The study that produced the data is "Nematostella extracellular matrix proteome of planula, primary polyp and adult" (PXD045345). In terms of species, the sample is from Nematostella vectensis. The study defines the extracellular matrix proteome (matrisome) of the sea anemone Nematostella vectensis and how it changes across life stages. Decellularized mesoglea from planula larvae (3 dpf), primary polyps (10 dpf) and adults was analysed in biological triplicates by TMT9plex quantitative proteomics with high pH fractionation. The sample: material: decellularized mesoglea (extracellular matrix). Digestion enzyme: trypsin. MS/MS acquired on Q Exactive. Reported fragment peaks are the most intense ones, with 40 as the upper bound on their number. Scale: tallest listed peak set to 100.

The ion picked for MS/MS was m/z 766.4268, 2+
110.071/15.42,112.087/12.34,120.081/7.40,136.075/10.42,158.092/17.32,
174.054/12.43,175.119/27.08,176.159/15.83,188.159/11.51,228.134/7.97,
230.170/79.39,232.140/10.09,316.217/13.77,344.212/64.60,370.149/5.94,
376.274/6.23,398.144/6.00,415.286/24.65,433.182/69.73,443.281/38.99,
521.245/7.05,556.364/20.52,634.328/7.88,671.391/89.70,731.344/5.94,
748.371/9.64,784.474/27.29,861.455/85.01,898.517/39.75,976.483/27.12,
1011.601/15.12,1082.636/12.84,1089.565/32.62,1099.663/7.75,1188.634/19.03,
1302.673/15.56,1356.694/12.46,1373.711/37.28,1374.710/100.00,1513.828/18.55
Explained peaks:
175.119: y1 +R
232.140: y2 +G
521.245: y4 +AW[Dioxidation]
634.328: y5 +L
748.371: y6 +N
861.455: y7 +I
976.483: y8 +D
1089.565: y9 +L
1188.634: y10 +V
344.212: b1 +[TMT6plex]-N
443.281: b2 +V
556.364: b3 +L
671.391: b4 +D
784.474: b5 +I
898.517: b6 +N
1011.601: b7 +L
1082.636: b8 +A
158.092: y1-NH3
433.182: y3-NH3
731.344: y6-NH3
316.217: a1
415.286: a2
228.134: int. IN
112.087: imm. R-NH3
230.170: tag ion
Peptide call: [TMT6plex]-NVLDINLAW[Dioxidation]GR
Probability: 90%
Alternative assignments: none found
Chemical formula: C65[13C]4H111N18[15N]O20
Bonds covered: 10 of 10
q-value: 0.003
Protein match: Spectrin beta chain (NEMVEDRAFT_v1g17054, A7SIP4)
Protein positions: 25-35
Precursor neutral mass: 1530.839 Da